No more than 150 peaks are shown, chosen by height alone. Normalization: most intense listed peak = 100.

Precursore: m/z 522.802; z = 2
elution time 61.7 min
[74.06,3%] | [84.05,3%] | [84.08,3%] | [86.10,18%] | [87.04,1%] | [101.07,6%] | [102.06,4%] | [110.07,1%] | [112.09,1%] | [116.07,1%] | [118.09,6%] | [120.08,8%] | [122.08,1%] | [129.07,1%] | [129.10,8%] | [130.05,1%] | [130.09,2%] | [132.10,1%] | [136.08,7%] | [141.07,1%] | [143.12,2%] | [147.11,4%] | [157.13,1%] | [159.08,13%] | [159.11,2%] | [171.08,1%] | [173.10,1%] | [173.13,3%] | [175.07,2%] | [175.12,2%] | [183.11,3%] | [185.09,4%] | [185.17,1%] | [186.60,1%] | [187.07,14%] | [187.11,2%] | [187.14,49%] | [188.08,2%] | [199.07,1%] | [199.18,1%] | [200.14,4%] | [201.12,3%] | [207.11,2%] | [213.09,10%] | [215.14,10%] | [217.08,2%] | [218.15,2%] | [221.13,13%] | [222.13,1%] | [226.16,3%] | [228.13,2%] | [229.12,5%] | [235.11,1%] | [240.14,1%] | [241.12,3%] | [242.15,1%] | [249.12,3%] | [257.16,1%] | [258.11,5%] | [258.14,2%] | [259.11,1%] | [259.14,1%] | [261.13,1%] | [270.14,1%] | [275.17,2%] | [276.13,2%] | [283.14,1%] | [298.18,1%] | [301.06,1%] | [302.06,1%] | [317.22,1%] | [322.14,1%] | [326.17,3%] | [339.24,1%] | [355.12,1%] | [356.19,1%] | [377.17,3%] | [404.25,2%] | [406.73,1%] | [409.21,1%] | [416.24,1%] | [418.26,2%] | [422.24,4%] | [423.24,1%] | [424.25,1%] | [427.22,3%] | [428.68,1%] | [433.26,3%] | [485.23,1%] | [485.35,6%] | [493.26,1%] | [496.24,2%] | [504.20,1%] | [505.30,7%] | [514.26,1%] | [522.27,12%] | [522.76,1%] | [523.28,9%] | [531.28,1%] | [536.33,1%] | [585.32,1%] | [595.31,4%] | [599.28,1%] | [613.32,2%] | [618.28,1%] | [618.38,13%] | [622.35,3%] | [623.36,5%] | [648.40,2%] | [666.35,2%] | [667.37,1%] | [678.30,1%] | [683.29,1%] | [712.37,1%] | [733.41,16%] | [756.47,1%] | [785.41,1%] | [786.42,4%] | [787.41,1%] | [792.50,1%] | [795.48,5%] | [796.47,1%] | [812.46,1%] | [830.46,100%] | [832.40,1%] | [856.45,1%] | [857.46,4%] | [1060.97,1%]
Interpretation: TLPDITSVAK
Confidence: 0.99
Modifications: none; Monoisotopic mass: 1043.5863 Da; Matched intensity: 56%; Backbone bonds with an ion: 8 of 9; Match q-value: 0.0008; Protein: Serine dehydratase-like (SDSL, Q96GA7); Location: 218-227; Neutral mass: 1043.589 Da
Matched peaks: 74.06 a(1), 84.08 imm(K-NH3), 86.10 imm(L/I), 129.10 y(1)-H2O, 130.09 y(1)-NH3, 147.11 y(1), 159.11 int(SV-CO), 185.09 int(PD-CO), 187.11 int(SV), 187.14 a(2), 200.14 y(2)-H2O, 201.12 y(2)-NH3, 213.09 int(PD), 215.14 b(2), 218.15 y(2), 229.12 int(DI), 240.14 int(SVA-H2O), 258.14 int(SVA), 317.22 y(3), 326.17 int(LPD), 404.25 y(4), 406.73 y(8)-H2O²⁺, 409.21 b(4)-H2O, 427.22 b(4), 505.30 y(5), 613.32 int(PDITSV), 618.38 y(6), 733.41 y(7), 812.46 y(8)-H2O, 830.46 y(8)

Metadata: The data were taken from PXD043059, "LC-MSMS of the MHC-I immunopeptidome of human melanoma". The sample comes from Homo sapiens. Sample details: extract: MHC class I immunoprecipitated peptides. No protease was added before measurement. The spectra were recorded on orbitrap.